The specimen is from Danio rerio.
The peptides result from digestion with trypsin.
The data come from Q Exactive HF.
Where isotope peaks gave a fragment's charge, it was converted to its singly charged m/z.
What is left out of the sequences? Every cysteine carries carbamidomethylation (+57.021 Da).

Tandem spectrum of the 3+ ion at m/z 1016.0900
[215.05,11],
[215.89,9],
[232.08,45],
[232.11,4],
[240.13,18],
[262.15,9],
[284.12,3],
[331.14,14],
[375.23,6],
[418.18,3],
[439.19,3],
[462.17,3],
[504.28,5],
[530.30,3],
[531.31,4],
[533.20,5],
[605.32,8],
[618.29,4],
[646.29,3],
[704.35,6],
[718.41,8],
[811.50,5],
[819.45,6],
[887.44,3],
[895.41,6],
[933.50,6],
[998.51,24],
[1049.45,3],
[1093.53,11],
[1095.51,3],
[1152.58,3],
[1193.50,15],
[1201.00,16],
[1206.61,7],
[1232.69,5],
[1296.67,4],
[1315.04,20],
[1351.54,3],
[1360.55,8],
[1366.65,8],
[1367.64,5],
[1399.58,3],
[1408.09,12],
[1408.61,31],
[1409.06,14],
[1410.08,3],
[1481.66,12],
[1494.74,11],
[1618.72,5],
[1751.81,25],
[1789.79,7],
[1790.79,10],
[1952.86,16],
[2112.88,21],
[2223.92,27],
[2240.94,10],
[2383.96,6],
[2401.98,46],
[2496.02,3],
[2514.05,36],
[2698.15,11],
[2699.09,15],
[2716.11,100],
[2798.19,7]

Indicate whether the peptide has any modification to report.
The answer is no.

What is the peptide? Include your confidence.
ACVSDLCQCYGNHDCLCNTLTEISR (confident, 99%)

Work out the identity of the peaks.
  262.15 y2
  375.23 y3
  504.28 y4
  605.32 y5
  718.41 y6
  819.45 y7
  933.50 y8
  1093.53 y9
  1206.61 y10
  1366.65 y11
  1481.66 y12
  1618.72 y13
  1789.79 y15
  895.41 y15 2+
  1952.86 y16
  2112.88 y17
  2240.94 y18
  1201.00 y19 2+
  2514.05 y20
  1315.04 y21 2+
  2716.11 y22
  1408.09 y23 2+
  232.08 b2
  331.14 b3
  418.18 b4
  533.20 b5
  646.29 b6
  2223.92 y18-NH3
  2383.96 y19-NH3
  2496.02 y20-H2O
  2698.15 y22-H2O
  2699.09 y22-NH3
  2798.19 y23-NH3
  1399.58 y23-NH3 2+
  618.29 a6
  462.17 CVSD internal
  1408.61 y23 2+ isotope
  1790.79 y15 isotope